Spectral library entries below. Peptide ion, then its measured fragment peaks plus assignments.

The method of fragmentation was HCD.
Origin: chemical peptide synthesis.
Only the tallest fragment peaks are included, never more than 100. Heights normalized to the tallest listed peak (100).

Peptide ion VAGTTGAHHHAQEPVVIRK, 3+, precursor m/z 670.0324
"104.052","7"
"110.071","10" [H immonium]
"116.016","7"
"129.102","22" [y(1)-H2O]
"133.043","38"
"143.118","40" [a(2)]
"147.112","11" [y(1)]
"171.113","35" [b(2)]
"200.103","6" [int AQ]
"228.134","8" [b(3)]
"233.126","6"
"275.082","7"
"275.124","7" [int HH]
"287.081","7"
"307.142","8"
"311.173","8" [b(4)-H2O]
"313.149","6"
"348.185","5"
"356.248","16" [y(6)²⁺]
"389.189","5"
"394.161","5"
"431.227","5"
"435.702","5"
"471.220","5"
"474.745","5"
"476.227","6" [b(10)-H2O²⁺]
"515.369","11" [y(4)]
"521.264","7"
"525.250","7"
"564.252","14"
"564.627","6"
"566.190","8"
"583.397","14"
"584.786","7" [b(12)²⁺]
"588.320","7"
"588.848","16" [y(10)²⁺]
"593.231","6"
"593.329","6"
"594.314","13"
"595.253","8"
"597.722","5"
"599.771","11"
"601.656","8"
"607.325","7"
"607.665","13"
"613.224","8"
"613.330","21" [y(17)³⁺]
"613.669","27" [y(17)³⁺ M+1]
"626.240","9"
"627.330","7"
"631.003","13"
"634.665","7"
"637.015","30"
"649.310","9" [b(13)²⁺]
"657.375","21" [y(11)²⁺]
"658.020","8"
"664.028","5" [precursor-H2O³⁺]
"664.251","7"
"686.769","18"
"711.486","62" [y(6)]
"725.904","18" [y(12)²⁺]
"739.318","6"
"761.426","9" [y(13)²⁺]
"766.790","11"
"767.291","13"
"768.408","5"
"776.418","9"
"789.937","51" [y(14)²⁺]
"810.316","12"
"811.339","6"
"838.815","14"
"839.832","6"
"840.457","55" [y(15)²⁺]
"846.950","8"
"855.448","18"
"868.394","6"
"870.378","6"
"873.809","7"
"874.323","9"
"890.976","21" [y(16)²⁺]
"901.963","6"
"910.483","22" [y(17)-H2O²⁺]
"911.519","7"
"919.491","100" [y(17)²⁺]
"940.355","7"
"946.006","10" [y(18)-H2O²⁺]
"955.017","48" [y(18)²⁺]
"956.339","8"
"968.590","21" [y(8)]
"970.419","6"
"975.842","7"
"976.346","9"
"1039.629","26" [y(9)]
"1040.619","11"
"1092.791","6"
"1127.499","5"
"1176.684","28" [y(10)]
"1210.165","5"
"1313.742","13" [y(11)]
"1709.167","5"
Confidence: 0.99

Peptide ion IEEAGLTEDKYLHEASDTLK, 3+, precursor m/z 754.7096
"102.055","4" [E immonium]
"110.071","13" [H immonium]
"129.102","32" [y(1)-H2O]
"130.086","18" [y(1)-NH3]
"136.075","5" [Y immonium]
"143.118","12" [int GL-CO]
"147.113","28" [y(1)]
"171.113","6" [int GL]
"173.092","7" [int EA-CO]
"183.076","13" [int EA-H2O]
"187.144","7"
"197.129","7"
"201.087","6" [int EA]
"203.102","5" [int TE-CO]
"212.104","8"
"213.086","6" [int TE-H2O]
"215.139","100" [a(2)]
"226.119","7"
"231.097","16" [int TE]
"241.081","9" [int EE-H2O]
"242.150","5" [int AGL]
"243.134","79" [b(2)]
"244.130","14" [int DK]
"251.150","5" [int LH]
"254.149","6" [int GLT-H2O]
"258.108","14" [int EAG]
"259.092","15" [int EE]
"260.197","16" [y(2)]
"267.107","8" [int HE]
"272.161","7" [int GLT]
"284.124","4"
"286.104","6"
"312.118","13" [int EEA-H2O]
"325.187","13"
"326.173","4"
"330.129","6" [int EEA]
"343.196","10" [int AGLT]
"346.124","10" [int TED]
"353.183","4"
"361.244","20" [y(3)]
"369.141","9"
"371.191","6" [int EAGL]
"372.177","18" [b(3)]
"373.174","4" [int EDK]
"375.151","4" [int ASDT]
"380.191","4" [int LHE]
"387.152","4" [int EEAG]
"436.219","5"
"450.724","5" [y(8)²⁺]
"454.230","12"
"472.240","6" [a(5)]
"474.220","4" [int TEDK]
"476.271","7" [y(4)]
"500.233","6" [b(5)]
"540.204","10"
"563.303","12" [y(5)]
"565.266","4"
"583.275","4"
"614.291","4"
"623.244","6"
"629.315","5"
"634.341","24" [y(6)]
"637.287","5"
"641.243","6"
"645.288","5"
"652.845","9" [y(11)²⁺]
"710.361","4" [y(12)²⁺]
"730.337","4"
"736.327","7"
"745.373","8" [y(7)-H2O]
"750.368","8" [b(13)²⁺]
"763.383","27" [y(7)]
"765.857","6"
"775.384","4"
"786.376","5"
"807.379","7"
"816.375","7"
"825.409","12" [y(14)²⁺]
"825.900","8"
"882.431","6" [y(8)-H2O]
"887.419","6"
"900.439","36" [y(8)]
"910.453","8" [y(16)²⁺]
"944.456","4"
"945.978","5" [y(17)²⁺]
"989.465","4"
"991.512","5"
"1001.495","5" [y(18)-H2O²⁺]
"1010.496","4" [y(18)²⁺]
"1013.521","19" [y(9)]
"1016.477","4"
"1057.526","5"
"1087.510","4"
"1158.575","5" [y(10)-H2O]
"1176.586","16" [y(10)]
"1257.606","4"
"1289.566","5"
"1304.703","7"
"1419.713","4" [y(12)]
"1649.809","4" [y(14)]
Confidence: 0.99

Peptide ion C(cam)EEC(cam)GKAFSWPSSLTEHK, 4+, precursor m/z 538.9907
"110.071","6" [H immonium]
"120.081","24" [F immonium]
"129.102","20" [y(1)-H2O]
"130.065","11"
"133.043","10" [a(1)]
"136.076","14"
"143.117","8"
"147.113","15" [y(1)]
"159.091","41" [W immonium]
"173.129","8" [int SL-CO]
"183.149","11"
"185.092","9" [int PS]
"201.124","11" [int SL]
"207.113","11" [y(3)²⁺]
"211.144","13"
"262.085","8" [a(2)]
"272.172","7"
"274.119","8" [int SW]
"284.172","12" [y(2)]
"290.081","13" [b(2)]
"348.703","7"
"357.693","8" [y(6)²⁺]
"362.193","8"
"383.691","7"
"409.835","20"
"416.240","7"
"430.237","34"
"432.238","11"
"440.732","10" [y(8)-H2O²⁺]
"442.187","9"
"449.734","51" [y(8)²⁺]
"464.769","7"
"478.763","51"
"480.528","7"
"482.266","9"
"491.603","44"
"492.527","12"
"514.261","34" [y(4)]
"521.215","7"
"521.316","20"
"521.809","9"
"525.005","8"
"525.482","7"
"526.211","11"
"529.296","10"
"529.774","10"
"529.985","20"
"530.231","29"
"532.617","7"
"532.944","7"
"533.277","12"
"533.777","15" [y(9)-H2O²⁺]
"534.265","14" [y(9)-NH3²⁺]
"534.480","78" [precursor-H2O⁴⁺]
"534.733","50" [precursor-NH3⁴⁺]
"535.212","15" [b(9)²⁺]
"535.306","43"
"542.784","100"
"558.299","7"
"569.269","9"
"601.312","17"
"603.286","7"
"605.248","7"
"605.743","11"
"614.250","33"
"619.226","19"
"619.746","7"
"621.957","7" [y(16)³⁺]
"623.843","7"
"627.349","13" [y(5)]
"628.248","14" [b(10)²⁺]
"628.751","23"
"647.849","11"
"647.973","7"
"652.818","7"
"656.362","15"
"685.851","7"
"686.359","8"
"686.851","9"
"690.338","7"
"696.394","14"
"714.372","56" [y(6)]
"722.899","10"
"723.393","13"
"732.387","7"
"736.901","50"
"750.362","10"
"751.379","10"
"779.870","8"
"801.408","47" [y(7)]
"803.424","12"
"836.958","11"
"853.400","11"
"859.467","23"
"880.453","7" [y(8)-H2O]
"890.455","11"
"898.461","29" [y(8)]
"987.504","23"
"1069.399","10" [b(9)]
"1069.623","8"
Confidence: 0.99